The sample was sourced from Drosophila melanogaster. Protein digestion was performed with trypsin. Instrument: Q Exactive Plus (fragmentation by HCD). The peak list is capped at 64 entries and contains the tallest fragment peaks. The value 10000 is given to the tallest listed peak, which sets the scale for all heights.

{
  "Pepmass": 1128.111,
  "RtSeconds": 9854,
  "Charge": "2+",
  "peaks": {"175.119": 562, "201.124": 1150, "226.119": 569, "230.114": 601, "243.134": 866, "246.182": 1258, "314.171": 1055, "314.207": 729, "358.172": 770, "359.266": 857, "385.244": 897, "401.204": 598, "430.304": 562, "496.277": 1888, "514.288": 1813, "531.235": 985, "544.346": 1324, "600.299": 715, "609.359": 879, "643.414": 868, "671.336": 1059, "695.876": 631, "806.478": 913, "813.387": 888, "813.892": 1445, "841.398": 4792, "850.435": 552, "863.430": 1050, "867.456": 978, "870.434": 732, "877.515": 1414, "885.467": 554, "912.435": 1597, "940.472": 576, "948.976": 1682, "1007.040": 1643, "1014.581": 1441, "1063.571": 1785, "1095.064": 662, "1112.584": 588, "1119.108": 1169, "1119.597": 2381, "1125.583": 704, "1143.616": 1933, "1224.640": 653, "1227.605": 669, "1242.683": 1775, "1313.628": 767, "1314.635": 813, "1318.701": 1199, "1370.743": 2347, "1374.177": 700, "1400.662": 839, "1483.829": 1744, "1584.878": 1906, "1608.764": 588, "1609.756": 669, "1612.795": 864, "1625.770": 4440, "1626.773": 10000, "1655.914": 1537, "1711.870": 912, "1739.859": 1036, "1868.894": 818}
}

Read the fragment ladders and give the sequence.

The precursor at m/z 1128.111 with charge 2+ has a neutral mass of 2254.207 Da.

We read the y series from the C-terminus, starting from water plus a proton (19.018):
y2 246.182: +227.164 = a gap, perhaps K + V
y3 359.266: +113.084 = L/I
y4 430.304: +71.038 = A
y5 544.346: +114.042 = N
y6 643.414: +99.068 = V
y7 806.478: +163.064 = Y
y8 877.515: +71.037 = A
y9 1014.581: +137.066 = H
y10 1143.616: +129.035 = E
y11 1242.683: +99.067 = V
y12 1370.743: +128.060 = Q
y13 1483.829: +113.086 = L/I
y14 1584.878: +101.049 = T
y15 1655.914: +71.036 = A
From the last y ion to the intact peptide (MH+): 599.30 = residues not identified by this step

b-ion series, N-terminus onward, starting at 1.007 (a proton):
b2 243.134: +242.127 = a gap, perhaps E + L/I, or K + N
b? 600.299: +357.165 = residues not identified by this step
b? 671.336: +71.037 = A
b? 885.467: +214.131 = a gap, perhaps L/I + T
b? 1612.795: +727.328 = residues not identified by this step
b? 1711.870: +99.075 = V

Together the steps give <gap 242.127><gap 357.165>ATLQVEHAYVNAL<gap 227.164>, with each open stretch written as its mass. L = Leu or Ile.

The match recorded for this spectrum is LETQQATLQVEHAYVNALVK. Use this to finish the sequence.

- LE: calculated 242.127, observed 242.127
- TQQ: calculated 357.165, observed 357.165
- VK: calculated 227.163, observed 227.164
Total: 2254.196 Da calculated, 2254.207 Da from the precursor.

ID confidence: 0.90
What each peak is:
230.114  int(TQ)
243.134  b2
246.182  y2
358.172  int(TQQ)
359.266  y3
430.304  y4
544.346  y5
600.299  b5
643.414  y6
671.336  b6
806.478  y7
867.456  b8-H2O
877.515  y8
885.467  b8
940.472  b17-NH3++
948.976  b17++
1007.040  y18++
1014.581  y9
1119.108  precursor-H2O++
1119.597  precursor-NH3++
1143.616  y10
1242.683  y11
1370.743  y12
1483.829  y13
1584.878  y14
1612.795  b14
1655.914  y15
1711.870  b15
Looks chimeric with: TVIAELPQSSNSLAPNVC(nem)QR, 2+, precursor 1126.57. Ions: y1 175.119, b2 201.124, b3 314.207, b4 385.244, b5 514.288, y3 531.235, y6 841.398, y7 912.435, y11 1313.628, y12 1400.662, y14 1625.770